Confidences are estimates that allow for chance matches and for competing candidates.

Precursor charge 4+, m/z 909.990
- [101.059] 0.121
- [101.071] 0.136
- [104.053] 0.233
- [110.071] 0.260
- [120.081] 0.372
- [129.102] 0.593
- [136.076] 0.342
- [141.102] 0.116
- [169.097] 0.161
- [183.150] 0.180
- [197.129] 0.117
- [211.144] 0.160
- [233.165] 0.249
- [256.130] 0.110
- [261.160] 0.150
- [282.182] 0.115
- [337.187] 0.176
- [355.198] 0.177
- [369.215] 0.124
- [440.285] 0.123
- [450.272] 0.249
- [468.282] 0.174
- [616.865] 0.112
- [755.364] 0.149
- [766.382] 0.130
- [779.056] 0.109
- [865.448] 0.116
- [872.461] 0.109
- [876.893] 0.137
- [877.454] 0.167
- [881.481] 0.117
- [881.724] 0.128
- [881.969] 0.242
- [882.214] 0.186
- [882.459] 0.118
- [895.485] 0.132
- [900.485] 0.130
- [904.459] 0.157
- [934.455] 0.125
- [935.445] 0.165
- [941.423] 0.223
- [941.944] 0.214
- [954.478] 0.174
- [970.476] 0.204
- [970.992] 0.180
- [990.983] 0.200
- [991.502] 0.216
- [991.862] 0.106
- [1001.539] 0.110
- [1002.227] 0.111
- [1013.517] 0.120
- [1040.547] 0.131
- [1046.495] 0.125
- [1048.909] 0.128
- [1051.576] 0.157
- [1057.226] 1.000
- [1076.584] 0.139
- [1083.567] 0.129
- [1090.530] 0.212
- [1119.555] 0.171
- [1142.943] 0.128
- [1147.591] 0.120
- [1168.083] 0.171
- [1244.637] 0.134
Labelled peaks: {"1244.64": "y(11)", "970.48": "y(18)^2", "1083.57": "y(20)^2 +LL", "1147.59": "y(21)^2 +Q", "991.86": "y(28)^3", "1057.23": "y(30)^3 +PV", "1142.94": "y(33)^3 +ASV", "211.14": "b(2) +LP", "282.18": "b(3) +A", "369.22": "b(4) +S", "468.28": "b(5) +V", "129.10": "y(1)-18", "450.27": "b(5)-18", "183.15": "a(2)", "440.29": "a(5)", "256.13": "int PAS", "355.20": "int PASV", "101.07": "immonium Q", "104.05": "immonium M", "110.07": "immonium H", "120.08": "immonium F", "136.08": "immonium Y"}
Top hit: LPASVPVLGVCLGHQLLGYFAGAEVSRAPYVMHGK, fairly confident
Mods: none | Calculated monoisotopic mass: 3635.9109 Da | Matched intensity: 45% | From protein: Anthranilate phosphoribosyltransferase (trpD, B2ULG6) | Protein positions: 70-104 | Organism: Akkermansia muciniphila

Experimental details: Sample: Akkermansia muciniphila ATCC BAA-835. Experimental condition: strain: MucT (ATCC BAA-835); material: cells; medium: basal medium; treatment: vehicle control; time: 21 h. Cleavage enzyme: trypsin. Setup: Orbitrap Exploris 480, HCD.